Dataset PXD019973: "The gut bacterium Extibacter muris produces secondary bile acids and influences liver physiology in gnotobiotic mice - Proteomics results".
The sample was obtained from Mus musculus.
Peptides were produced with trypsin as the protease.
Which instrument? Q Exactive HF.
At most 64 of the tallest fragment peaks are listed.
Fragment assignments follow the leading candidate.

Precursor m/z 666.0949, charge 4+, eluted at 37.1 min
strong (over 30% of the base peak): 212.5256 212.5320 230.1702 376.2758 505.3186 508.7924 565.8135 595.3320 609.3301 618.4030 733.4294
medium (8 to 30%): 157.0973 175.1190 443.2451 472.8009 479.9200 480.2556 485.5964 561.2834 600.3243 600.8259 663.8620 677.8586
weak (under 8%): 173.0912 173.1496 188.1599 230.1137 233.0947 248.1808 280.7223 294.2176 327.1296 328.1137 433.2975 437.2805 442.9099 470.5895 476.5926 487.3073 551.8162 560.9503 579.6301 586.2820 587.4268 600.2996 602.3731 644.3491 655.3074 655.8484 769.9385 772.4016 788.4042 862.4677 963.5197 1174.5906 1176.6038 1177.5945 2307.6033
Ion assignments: 376.2758 (y1), 505.3186 (y2), 618.4030 (y3), 733.4294 (y4), 862.4677 (y5), 963.5197 (y6), 587.4268 (b1), 294.2176 (b1^2), 508.7924 (b5^2), 565.8135 (b6^2), 609.3301 (b7^2), 677.8586 (b8^2), 487.3073 (y2-H2O), 600.3243 (b7-H2O^2), 230.1137 (int(TQ)), 230.1702 (tag ion), 600.8259 (b7-H2O^2 13C)
Putative peptide: (tmt)-K(tmt)QGEDNSHTQDTEDLEK(tmt) (secure, 99%)
Precursor error: +0.3 ppm
From protein: Protein LYRIC (Mtdh, Q80WJ7)
Residues: 448-464
Taxon: Mus musculus
Measured neutral mass: 2660.350 Da